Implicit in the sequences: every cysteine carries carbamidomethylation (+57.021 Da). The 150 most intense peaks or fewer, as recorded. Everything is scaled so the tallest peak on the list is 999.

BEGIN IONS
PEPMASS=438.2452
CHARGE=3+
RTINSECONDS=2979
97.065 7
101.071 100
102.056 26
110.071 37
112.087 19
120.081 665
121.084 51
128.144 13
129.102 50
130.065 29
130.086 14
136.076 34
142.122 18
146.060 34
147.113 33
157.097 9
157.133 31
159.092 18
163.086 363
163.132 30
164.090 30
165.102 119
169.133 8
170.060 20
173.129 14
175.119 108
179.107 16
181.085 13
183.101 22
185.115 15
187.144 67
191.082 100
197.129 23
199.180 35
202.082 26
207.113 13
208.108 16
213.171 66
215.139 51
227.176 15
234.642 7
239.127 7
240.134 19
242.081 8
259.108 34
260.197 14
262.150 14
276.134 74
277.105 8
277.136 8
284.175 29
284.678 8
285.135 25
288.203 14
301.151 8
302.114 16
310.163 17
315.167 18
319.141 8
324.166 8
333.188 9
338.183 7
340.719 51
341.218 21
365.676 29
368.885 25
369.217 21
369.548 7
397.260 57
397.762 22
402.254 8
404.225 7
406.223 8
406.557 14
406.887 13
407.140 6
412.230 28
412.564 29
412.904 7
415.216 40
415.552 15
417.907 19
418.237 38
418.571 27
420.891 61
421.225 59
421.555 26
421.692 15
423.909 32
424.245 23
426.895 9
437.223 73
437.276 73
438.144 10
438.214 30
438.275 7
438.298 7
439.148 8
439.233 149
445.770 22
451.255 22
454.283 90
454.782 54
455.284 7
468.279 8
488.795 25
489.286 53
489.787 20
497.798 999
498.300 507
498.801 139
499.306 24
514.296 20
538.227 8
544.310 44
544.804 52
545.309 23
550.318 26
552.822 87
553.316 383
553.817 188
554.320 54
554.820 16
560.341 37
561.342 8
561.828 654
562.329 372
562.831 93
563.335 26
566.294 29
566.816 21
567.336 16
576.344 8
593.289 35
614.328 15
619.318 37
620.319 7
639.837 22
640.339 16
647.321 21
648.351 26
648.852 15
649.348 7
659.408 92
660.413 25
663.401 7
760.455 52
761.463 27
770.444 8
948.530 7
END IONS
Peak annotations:
y1 +R	175.119
y3 +HR	468.279
y3²⁺	234.642
y4²⁺ +V	284.175
y5²⁺ +I	340.719
y6²⁺ +L	397.260
y7²⁺ +N	454.283
y8²⁺ +S	497.798
y9²⁺ +Q	561.828
b1 +[Carbamyl]-F	191.082
b2 +Q	319.141
y3-NH3	451.255
y4-NH3	550.318
y5-NH3	663.401
y7-NH3²⁺	445.770
y8-H2O²⁺	488.795
y8-NH3²⁺	489.286
y9-H2O²⁺	552.822
y9-NH3²⁺	553.316
b2-NH3	302.114
a1	163.086
int. LI-CO	199.180
int. SN	202.082
int. LI	227.176
int. SNL	315.167
int. NLI	341.218
imm(Q)	101.071
imm(H)	110.071
imm(R-NH3)	112.087
imm(F)	120.081
imm(F)+i	121.084
a1+i	164.090
y4²⁺+i	284.678
y6²⁺+i	397.762
y7²⁺+i	454.782
y7²⁺+2i	455.284
y8-NH3²⁺+i	489.787
y8²⁺+i	498.300
y8²⁺+2i	498.801
y8²⁺+3i	499.306
y9-NH3²⁺+i	553.817
y9-NH3²⁺+2i	554.320
y9-NH3²⁺+3i	554.820
y9²⁺+i	562.329
y9²⁺+2i	562.831
y9²⁺+3i	563.335
Match: [Carbamyl]-FQSNLIVHRR [very high, 99%]
Monoisotopic mass: 1311.7160 Da | Error: -1.7 ppm | Cleavages seen: 8 of 9 | Measured neutral mass: 1311.714 Da | Order not fixed by the main ion series: H8-R9

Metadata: The sample under study is from Homo sapiens. Experimental condition: strain: U2OS; treatment: hydroxyurea; time: 24 h; extract: His10-SUMO-2 conjugate purification (denaturing). Enzyme used for proteolysis: trypsin. Spectra were acquired by HCD fragmentation.